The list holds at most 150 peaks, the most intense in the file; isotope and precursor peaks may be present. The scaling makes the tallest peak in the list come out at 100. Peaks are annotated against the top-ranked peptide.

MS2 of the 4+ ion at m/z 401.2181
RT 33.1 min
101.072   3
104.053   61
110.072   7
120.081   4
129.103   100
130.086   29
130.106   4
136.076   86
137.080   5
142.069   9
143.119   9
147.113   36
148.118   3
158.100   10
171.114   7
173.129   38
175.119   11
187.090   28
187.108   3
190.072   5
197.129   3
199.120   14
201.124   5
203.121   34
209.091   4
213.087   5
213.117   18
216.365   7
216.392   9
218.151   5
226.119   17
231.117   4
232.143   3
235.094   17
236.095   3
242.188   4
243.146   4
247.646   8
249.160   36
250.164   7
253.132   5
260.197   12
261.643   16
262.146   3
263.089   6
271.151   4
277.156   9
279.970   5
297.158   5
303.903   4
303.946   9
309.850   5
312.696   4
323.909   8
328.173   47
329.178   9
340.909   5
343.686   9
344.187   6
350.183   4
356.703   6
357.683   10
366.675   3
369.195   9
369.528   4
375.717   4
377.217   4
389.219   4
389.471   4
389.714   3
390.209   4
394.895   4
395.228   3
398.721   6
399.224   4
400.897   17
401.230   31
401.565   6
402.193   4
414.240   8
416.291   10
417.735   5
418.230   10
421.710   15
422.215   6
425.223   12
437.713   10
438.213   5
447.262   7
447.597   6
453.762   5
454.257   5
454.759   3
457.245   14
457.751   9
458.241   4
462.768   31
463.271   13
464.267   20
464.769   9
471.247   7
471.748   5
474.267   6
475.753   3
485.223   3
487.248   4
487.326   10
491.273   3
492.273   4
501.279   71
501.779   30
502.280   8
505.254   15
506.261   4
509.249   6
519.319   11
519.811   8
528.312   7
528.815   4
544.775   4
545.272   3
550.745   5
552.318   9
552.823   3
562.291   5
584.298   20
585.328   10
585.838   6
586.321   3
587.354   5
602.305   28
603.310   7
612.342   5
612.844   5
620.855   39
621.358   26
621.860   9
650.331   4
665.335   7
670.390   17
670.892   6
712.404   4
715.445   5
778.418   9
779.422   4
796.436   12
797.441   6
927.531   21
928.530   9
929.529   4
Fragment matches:
147.113,y1+
218.151,y2+
474.267,y4+
587.354,y5+
715.445,y6+
927.531,y8+
464.267,y8++
309.850,y8+++
528.312,y9++
620.855,y11++
414.240,y11+++
670.390,y12++
447.262,y12+++
263.089,b2+
129.103,y1-H2O+
130.086,y1-NH3+
201.124,y2-NH3+
457.245,y4-NH3+
612.342,y11-NH3++
235.094,a2+
101.072,imm. Q
104.053,imm. M
130.106,y1-H2O+ iso1
148.118,y1+ iso1
236.095,a2+ iso1
447.597,y12+++ iso1
464.769,y8++ iso1
528.815,y9++ iso1
612.844,y11-NH3++ iso1
621.358,y11++ iso1
621.860,y11++ iso2
670.892,y12++ iso1
928.530,y8+ iso1
929.529,y8+ iso2
Matches:
  MMVANKPDKIQQAK, 99%
Molecular formula: C68H120N20O20S2
Calculated monoisotopic mass: 1600.8429 Da
Precursor mass error: +0.2 ppm
Matched intensity: 30%
Backbone bonds with an ion: 9 of 13
Protein's organism: Mus musculus
Residues whose order the peaks leave open: A4-N5, P7-D8

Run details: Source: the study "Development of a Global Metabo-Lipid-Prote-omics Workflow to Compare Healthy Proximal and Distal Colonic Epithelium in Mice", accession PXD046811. The sample originates from Mus musculus. Recorded for this sample: genotype: wild type; health: healthy. Cleaved with trypsin. For these measurements the instrument was Q Exactive HF-X and fragmentation was done by HCD.